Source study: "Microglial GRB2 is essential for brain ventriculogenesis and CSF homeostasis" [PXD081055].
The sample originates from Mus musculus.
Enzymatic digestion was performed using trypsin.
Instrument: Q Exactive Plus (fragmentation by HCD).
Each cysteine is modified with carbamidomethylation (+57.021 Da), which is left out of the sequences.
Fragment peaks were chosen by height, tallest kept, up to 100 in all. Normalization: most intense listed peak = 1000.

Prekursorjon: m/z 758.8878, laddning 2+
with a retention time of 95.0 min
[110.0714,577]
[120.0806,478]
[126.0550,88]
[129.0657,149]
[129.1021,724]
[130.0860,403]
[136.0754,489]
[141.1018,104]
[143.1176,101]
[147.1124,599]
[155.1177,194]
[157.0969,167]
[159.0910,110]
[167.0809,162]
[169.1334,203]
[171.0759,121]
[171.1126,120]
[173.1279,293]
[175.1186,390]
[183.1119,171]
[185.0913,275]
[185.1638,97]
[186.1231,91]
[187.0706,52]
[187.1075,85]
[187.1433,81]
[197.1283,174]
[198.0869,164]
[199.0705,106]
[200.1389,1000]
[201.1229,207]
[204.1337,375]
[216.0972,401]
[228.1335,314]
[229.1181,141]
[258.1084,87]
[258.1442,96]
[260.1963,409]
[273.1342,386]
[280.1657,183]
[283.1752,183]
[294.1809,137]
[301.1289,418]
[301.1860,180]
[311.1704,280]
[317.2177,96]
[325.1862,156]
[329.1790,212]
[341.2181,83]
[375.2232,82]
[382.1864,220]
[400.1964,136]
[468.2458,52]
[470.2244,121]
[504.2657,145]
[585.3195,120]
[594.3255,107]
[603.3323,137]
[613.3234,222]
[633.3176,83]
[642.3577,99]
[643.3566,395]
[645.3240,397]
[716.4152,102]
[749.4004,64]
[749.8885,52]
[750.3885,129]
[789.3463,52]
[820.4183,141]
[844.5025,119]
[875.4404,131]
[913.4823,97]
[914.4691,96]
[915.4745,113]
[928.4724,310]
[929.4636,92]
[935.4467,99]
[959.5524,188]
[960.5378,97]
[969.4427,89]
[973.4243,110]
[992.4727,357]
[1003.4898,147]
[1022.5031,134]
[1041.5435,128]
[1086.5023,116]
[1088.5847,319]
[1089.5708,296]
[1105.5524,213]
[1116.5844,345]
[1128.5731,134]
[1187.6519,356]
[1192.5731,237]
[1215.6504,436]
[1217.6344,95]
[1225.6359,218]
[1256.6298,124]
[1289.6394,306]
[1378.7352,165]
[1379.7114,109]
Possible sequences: {"NLPSLGDNEM[+15.9949]LIGK": 0.99}
PTMs: oxidation on M10; Chemical formula: C64H109N17O23S; Share of listed intensity explained: 30%; Backbone bonds with an ion: 9 of 13; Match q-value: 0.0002; Neutral mass: 1515.761 Da; Order taken from the database: N1-L2, N8-L11
Interpreted peaks:
m/z 129.1021: y1-H2O
m/z 130.0860: y1-NH3
m/z 147.1124: y1
m/z 186.1231: y2-H2O
m/z 187.1075: y2-NH3
m/z 200.1389: a2
m/z 204.1337: y2
m/z 228.1335: b2
m/z 258.1442: int SLG
m/z 317.2177: y3
m/z 325.1862: b3
m/z 470.2244: int PSLGD
m/z 613.3234: y12-CH4SO(2+)
m/z 645.3240: y12(2+)
m/z 820.4183: y7
m/z 928.4724: y9-CH4SO
m/z 935.4467: y8
m/z 992.4727: y9
m/z 1105.5524: y10
m/z 1225.6359: y12-CH4SO
m/z 1289.6394: y12